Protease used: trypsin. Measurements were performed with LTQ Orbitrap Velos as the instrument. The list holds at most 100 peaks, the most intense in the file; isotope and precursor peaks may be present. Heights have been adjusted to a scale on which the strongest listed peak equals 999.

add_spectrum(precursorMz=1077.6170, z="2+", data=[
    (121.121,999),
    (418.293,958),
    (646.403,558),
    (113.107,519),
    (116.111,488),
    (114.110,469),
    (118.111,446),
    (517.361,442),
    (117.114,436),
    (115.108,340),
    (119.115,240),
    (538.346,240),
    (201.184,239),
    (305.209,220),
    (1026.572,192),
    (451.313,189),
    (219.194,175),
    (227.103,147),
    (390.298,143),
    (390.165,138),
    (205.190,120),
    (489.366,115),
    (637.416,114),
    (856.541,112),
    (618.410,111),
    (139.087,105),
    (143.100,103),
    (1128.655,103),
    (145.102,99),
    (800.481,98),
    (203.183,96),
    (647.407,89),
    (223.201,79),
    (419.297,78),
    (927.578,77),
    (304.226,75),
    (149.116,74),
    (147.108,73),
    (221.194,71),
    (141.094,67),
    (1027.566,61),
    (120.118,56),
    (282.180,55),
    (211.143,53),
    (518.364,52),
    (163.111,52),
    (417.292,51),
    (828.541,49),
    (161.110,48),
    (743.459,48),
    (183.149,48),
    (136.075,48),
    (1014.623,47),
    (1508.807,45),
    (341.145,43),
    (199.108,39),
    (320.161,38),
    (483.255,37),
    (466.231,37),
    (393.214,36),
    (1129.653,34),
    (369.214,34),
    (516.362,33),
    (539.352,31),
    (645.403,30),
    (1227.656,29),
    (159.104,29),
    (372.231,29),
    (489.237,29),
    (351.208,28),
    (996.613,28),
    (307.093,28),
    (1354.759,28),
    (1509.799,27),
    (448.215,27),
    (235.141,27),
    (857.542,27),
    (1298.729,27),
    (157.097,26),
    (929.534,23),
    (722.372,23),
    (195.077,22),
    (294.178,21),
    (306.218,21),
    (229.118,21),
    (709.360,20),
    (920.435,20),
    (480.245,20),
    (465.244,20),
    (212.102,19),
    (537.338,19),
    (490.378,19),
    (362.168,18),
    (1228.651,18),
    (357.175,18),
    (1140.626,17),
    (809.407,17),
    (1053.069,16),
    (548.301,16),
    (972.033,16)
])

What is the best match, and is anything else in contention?
[+304.2054]-LVEPLASNPEYVSK[+304.2054] [99%]

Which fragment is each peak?
y1 = 451.313, y2 = 538.346, y3 = 637.416, y4 = 800.481, y5 = 929.534, y6 = 1026.572, y7 = 1140.626, y8 = 1227.656, y11 = 1508.807, b1 = 418.293, b2 = 517.361, b3 = 646.403, b4 = 743.459, b5 = 856.541, b6 = 927.578, b7 = 1014.623, b8 = 1128.655, b10 = 1354.759, b7-18 = 996.613, a1 = 390.298, a2 = 489.366, a3 = 618.410, a5 = 828.541, internal PL-28 = 183.149, internal EP-28 = 199.108, internal PL = 211.143, internal NP = 212.102, internal EP = 227.103, internal VE = 229.118, internal PLA = 282.180, internal NPE = 341.145, internal PLAS = 369.214, internal PEY = 390.165, internal PLASN = 483.255, imm(Y) = 136.075, cleaved tag = 305.209, reporter = 113.107, reporter = 114.110, reporter = 115.108, reporter = 116.111, reporter = 117.114, reporter = 118.111, reporter = 119.115, reporter = 120.118, reporter = 121.121, b1 M+1 = 419.297, b2 M+1 = 518.364, y2 M+1 = 539.352, b3 M+1 = 647.407, b5 M+1 = 857.542, b8 M+1 = 1129.653, y8 M+1 = 1228.651, y11 M+1 = 1509.799